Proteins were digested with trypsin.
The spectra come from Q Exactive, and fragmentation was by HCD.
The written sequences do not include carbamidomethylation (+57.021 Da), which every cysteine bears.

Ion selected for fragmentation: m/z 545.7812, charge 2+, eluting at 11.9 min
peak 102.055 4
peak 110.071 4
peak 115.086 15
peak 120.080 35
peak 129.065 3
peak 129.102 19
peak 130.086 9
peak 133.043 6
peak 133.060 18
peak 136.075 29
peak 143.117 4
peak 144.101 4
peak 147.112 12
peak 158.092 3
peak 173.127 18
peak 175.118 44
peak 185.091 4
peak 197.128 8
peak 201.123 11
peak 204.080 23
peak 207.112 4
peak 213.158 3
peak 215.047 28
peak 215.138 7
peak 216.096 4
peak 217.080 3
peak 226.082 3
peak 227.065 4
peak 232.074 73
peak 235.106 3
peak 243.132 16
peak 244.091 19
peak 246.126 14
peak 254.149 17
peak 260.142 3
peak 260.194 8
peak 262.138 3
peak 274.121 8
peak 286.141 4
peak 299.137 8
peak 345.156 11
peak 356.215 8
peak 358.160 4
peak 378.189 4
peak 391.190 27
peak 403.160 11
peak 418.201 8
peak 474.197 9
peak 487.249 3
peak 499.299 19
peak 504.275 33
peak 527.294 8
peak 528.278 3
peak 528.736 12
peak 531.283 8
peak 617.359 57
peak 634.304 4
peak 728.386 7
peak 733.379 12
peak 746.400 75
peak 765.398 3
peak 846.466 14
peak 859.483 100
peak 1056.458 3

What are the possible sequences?
ACLELISER
Conf.: firm, 99%
Close rivals: none

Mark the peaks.
859.483 (y7); 746.400 (y6); 232.074 (b2); 617.359 (y5); 175.118 (y1); 504.275 (y4); 391.190 (y3); 204.080 (a2); 173.127 (internal IS-CO); 243.132 (internal LE); 246.126 (internal CL-CO); 201.123 (internal IS); 345.156 (b3); 403.160 (internal CLE); 474.197 (b4); 356.215 (internal LEL); 274.121 (internal CL); 728.386 (y6-H2O); 215.138 (internal LE-CO); 133.043 (Imm-C(cam)); 102.055 (Imm-E); 217.080 (internal SE); 487.249 (y4-NH3); 158.092 (y1-NH3)

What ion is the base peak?
The ion at m/z 859.483 is y7, corresponding to the last 7 residues (LELISER), charge 1+.

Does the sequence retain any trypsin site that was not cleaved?
No site was missed.

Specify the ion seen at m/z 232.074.
m/z 232.074 corresponds to b2, i.e. the first 2 residues (AC), charge 1+.

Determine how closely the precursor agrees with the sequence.
Theoretical m/z = 545.7817, thus error = -0.9 ppm.